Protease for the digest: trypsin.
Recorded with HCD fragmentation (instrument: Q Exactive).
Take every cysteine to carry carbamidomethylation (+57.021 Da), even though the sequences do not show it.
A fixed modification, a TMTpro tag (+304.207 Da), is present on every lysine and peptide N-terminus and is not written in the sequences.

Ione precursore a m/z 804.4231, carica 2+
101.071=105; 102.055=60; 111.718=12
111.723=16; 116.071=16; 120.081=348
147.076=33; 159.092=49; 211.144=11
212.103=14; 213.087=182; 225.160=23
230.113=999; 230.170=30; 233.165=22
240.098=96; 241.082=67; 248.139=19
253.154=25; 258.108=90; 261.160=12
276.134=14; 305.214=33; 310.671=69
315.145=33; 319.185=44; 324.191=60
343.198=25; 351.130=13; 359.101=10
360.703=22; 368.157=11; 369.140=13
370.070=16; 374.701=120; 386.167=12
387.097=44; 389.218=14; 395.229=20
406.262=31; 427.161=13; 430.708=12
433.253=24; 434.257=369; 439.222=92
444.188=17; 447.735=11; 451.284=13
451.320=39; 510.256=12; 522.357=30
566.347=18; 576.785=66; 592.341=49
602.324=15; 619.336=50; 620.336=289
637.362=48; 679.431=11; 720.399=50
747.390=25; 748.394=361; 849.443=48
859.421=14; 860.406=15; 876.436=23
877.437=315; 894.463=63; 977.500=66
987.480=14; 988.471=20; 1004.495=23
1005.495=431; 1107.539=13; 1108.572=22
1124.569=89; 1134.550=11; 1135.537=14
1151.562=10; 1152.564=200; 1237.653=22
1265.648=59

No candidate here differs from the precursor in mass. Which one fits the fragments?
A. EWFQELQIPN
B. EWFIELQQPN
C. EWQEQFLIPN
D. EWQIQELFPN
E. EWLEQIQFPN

Answer: C (EWQEQFLIPN). Number of matched b and y ions: 5 for A, 3 for B, 9 for C, 4 for D and 3 for E.

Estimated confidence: 99%
What each peak is:
230.113	y2
1005.495	b5
434.257	b1
748.394	b3
120.081	imm. F
877.437	b4
620.336	b2
1152.564	b6
213.087	y2-NH3
101.071	imm. Q
240.098	int QE-H2O
258.108	int QE
1124.569	a6
977.500	a5
102.055	imm. E
1265.648	b7
720.399	a3
592.341	a2
159.092	imm. W
849.443	a4
315.145	int WQ
305.214	tag ion
406.262	a1
343.198	y3
1237.653	a7
233.165	int FL-CO
988.471	b5-NH3
248.139	int QF-CO
444.188	int WQE
602.324	b2-H2O
860.406	b4-NH3
987.480	b5-H2O
212.103	y2-H2O
859.421	b4-H2O
276.134	int QF
389.218	int QFL
1135.537	b6-NH3
261.160	int FL
386.167	int QEQ
368.157	int QEQ-H2O
1134.550	b6-H2O
211.144	int IP